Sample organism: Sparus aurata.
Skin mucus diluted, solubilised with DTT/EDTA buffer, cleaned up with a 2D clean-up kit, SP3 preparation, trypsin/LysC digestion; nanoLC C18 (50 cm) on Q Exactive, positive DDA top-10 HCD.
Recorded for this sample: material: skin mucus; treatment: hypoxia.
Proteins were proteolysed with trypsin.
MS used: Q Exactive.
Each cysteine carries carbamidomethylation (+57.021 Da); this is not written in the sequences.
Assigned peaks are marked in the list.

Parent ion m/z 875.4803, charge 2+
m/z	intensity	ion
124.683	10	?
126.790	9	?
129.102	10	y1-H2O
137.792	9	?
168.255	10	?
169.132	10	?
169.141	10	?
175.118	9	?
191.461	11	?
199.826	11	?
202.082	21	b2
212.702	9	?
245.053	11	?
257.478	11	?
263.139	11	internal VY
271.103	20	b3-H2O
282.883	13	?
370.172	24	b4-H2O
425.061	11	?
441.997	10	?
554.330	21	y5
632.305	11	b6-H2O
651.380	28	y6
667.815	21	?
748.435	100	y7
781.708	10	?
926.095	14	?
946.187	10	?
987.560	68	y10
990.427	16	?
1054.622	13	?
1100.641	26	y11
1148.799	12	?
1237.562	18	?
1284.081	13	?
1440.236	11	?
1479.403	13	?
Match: NSSVYVLPAAPPPPVNK
Confidence in the match: very likely, 90%
Modifications: none
Formula: C81H128N20O23
Precursor error: -0.0 ppm
Share of listed intensity explained: 53%
Cleavages seen: 6 of 16
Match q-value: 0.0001
Source protein: ArfGAP with SH3 domain, ankyrin repeat and PH domain 2b (asap2b, A0A671VZ50)
Taxon: Sparus aurata